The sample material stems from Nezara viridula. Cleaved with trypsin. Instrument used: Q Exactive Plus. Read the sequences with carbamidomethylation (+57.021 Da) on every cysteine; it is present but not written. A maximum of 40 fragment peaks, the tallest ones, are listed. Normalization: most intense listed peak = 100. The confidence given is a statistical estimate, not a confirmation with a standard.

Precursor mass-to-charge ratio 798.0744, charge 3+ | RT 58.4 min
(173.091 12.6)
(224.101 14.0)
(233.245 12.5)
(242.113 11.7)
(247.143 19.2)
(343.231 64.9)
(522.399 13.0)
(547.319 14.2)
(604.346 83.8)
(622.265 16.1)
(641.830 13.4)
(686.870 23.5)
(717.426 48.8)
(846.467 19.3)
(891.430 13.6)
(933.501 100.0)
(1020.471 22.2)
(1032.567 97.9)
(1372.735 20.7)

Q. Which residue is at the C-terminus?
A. Lysine, i.e. K.

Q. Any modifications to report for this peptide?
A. Nope.

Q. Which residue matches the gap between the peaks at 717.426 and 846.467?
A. Observed difference: 129.041. Matching residue: glutamate (E). Residue mass: 129.043.

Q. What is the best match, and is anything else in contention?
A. VFMEDVGLEPGSVVSELGGFPVK (confident, 99%)

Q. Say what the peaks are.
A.
343.231,y3
547.319,y5
604.346,y6
717.426,y7
846.467,y8
933.501,y9
1032.567,y10
1372.735,y14
686.870,y14++
247.143,b2
622.265,b5
891.430,b8
1020.471,b9
224.101,internal PGS-H2O
242.113,internal PGS

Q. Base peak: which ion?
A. Peak at m/z 933.501, assigned y9: the last 9 residues (SELGGFPVK), charge 1+.

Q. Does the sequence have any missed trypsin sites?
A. Count: 0.

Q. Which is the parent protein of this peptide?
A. HECT-type E3 ubiquitin transferase (NEZAVI_LOCUS8442, A0A9P0MIR2), residues 2239 to 2261.

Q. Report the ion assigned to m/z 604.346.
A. The peak at m/z 604.346 is y6: the last 6 residues (GGFPVK), charge 1+.